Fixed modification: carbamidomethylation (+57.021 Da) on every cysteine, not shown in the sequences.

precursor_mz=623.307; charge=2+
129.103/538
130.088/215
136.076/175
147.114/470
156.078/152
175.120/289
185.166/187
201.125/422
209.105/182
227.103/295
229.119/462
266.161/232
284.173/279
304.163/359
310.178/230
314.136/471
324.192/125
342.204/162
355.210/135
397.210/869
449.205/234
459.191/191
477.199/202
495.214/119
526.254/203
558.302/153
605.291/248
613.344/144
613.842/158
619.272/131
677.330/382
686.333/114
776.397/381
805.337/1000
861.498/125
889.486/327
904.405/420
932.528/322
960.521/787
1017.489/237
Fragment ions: 175.120: y1 +R | 304.163: y2 +E | 619.272: y5 +EAD | 805.337: y7 +GE | 904.405: y8 +V | 1017.489: y9 +L | 229.119: b2 +EV | 342.204: b3 +L | 324.192: b3-H2O | 201.125: a2
Rank 1: EVLVGEEADER
Match confidence: secure
Could also be: none found
PTMs: none
Elemental formula: C51H84N14O22
Explained intensity: 30%
Bonds covered: 6 of 10
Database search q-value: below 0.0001
Precursor neutral mass: 1244.599 Da
Stretches of unproven order: E1-V2, G5-E6, E7-D9

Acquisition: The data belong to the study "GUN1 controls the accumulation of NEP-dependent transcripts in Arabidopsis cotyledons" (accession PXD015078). The sample comes from Arabidopsis thaliana. The sample: strain: Col-0; genotype: wild type; material: seedlings (cotyledons); treatment: lincomycin; time: 6 days after sowing; extract: soluble protein fraction. Enzymatic digestion was performed using trypsin. The spectra were recorded on Q Exactive.